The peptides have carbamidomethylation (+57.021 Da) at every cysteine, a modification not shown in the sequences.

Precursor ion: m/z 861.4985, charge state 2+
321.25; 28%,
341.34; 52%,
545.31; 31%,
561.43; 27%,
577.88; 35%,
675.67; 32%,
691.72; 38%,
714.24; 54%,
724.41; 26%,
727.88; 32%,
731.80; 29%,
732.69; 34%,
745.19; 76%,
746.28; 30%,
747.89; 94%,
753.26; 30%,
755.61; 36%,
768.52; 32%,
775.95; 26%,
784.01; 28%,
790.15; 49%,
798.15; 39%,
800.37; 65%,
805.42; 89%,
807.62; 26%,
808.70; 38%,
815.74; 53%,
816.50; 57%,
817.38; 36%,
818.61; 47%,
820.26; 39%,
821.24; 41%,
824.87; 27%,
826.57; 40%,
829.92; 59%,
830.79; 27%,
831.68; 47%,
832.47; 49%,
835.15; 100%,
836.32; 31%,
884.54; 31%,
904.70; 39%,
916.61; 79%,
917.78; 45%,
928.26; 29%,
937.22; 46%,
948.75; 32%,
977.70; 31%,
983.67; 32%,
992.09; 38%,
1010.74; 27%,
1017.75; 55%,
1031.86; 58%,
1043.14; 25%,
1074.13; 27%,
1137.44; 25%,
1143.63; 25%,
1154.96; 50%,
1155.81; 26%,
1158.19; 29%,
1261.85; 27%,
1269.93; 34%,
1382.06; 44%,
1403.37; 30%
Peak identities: 321.25 [y3], 805.42 [y7], 904.70 [y8], 1017.75 [y9], 1154.96 [y10], 577.88 [y10++], 1382.06 [y12], 691.72 [y12++], 341.34 [b3], 818.61 [b7], 1143.63 [b10-NH3], 1155.81 [y10 isotope]
ID: NLLLNHIVKDQLSSK - 99%
Modified residues: none
Theoretical neutral mass: 1720.9836 Da
Explained intensity: 20%
Measured neutral mass: 1720.982 Da
Order not fixed by the main ion series: N1-L3, L4-N5, K9-L12, S13-K15

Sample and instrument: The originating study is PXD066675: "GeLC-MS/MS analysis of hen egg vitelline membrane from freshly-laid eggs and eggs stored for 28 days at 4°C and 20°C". The biological source of the sample is Gallus gallus. Sample conditions: strain: Lohmann Tradition laying hens; material: egg vitelline membrane; time: 28 days storage; treatment: storage at 4 °C. Digestion: trypsin. The mass spectrometer used for acquisition was LTQ Orbitrap Velos. MS2 resolution: low (0.5 m/z tolerance).